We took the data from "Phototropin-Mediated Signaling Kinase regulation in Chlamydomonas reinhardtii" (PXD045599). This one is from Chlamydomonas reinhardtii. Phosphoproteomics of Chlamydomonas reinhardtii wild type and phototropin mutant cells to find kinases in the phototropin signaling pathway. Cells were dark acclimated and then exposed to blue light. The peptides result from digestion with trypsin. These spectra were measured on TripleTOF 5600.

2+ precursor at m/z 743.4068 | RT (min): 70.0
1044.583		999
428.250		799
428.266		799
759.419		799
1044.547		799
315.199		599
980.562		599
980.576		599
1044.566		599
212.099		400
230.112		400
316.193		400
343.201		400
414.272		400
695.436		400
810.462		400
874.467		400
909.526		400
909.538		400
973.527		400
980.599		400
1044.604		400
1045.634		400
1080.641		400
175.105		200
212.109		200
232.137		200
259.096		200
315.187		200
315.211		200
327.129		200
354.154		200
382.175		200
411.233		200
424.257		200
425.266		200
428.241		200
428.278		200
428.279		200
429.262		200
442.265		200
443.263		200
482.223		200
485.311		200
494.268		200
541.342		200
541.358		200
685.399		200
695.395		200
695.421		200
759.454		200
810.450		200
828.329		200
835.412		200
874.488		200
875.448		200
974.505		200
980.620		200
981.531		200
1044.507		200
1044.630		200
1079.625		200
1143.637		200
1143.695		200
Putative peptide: ATGLVAVDAM[+15.9949]IPVGR - near certain
Formula: C64H112N18O20S
Bonds covered: 8 of 14
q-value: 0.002
Protein's organism: Chlamydomonas reinhardtii
Termini: one end was not made by the enzyme
Residues the ladder does not order: A1-G3, V7-D8, A9-M10, P12-V13, G14-R15
Fragment annotation:
1044.583		999 = ?
428.250		799 = ?
428.266		799 = y4
759.419		799 = y7
1044.547		799 = y10
315.199		599 = ?
980.562		599 = ?
980.576		599 = ?
1044.566		599 = ?
212.099		400 = b3-H2O
230.112		400 = b3
316.193		400 = ?
343.201		400 = b4
414.272		400 = a5
695.436		400 = ?
810.462		400 = ?
874.467		400 = ?
909.526		400 = ?
909.538		400 = ?
973.527		400 = y9
980.599		400 = ?
1044.604		400 = ?
1045.634		400 = ?
1080.641		400 = ?
175.105		200 = ?
212.109		200 = ?
232.137		200 = y2
259.096		200 = ?
315.187		200 = ?
315.211		200 = ?
327.129		200 = ?
354.154		200 = ?
382.175		200 = ?
411.233		200 = y4-NH3
424.257		200 = b5-H2O
425.266		200 = ?
428.241		200 = ?
428.278		200 = ?
428.279		200 = ?
429.262		200 = ?
442.265		200 = b5
443.263		200 = ?
482.223		200 = ?
485.311		200 = ?
494.268		200 = ?
541.342		200 = y5
541.358		200 = ?
685.399		200 = ?
695.395		200 = ?
695.421		200 = y7-CH4SO
759.454		200 = ?
810.450		200 = y8-CH4SO
828.329		200 = ?
835.412		200 = ?
874.488		200 = ?
875.448		200 = ?
974.505		200 = ?
980.620		200 = ?
981.531		200 = ?
1044.507		200 = ?
1044.630		200 = ?
1079.625		200 = y11-CH4SO
1143.637		200 = y11
1143.695		200 = ?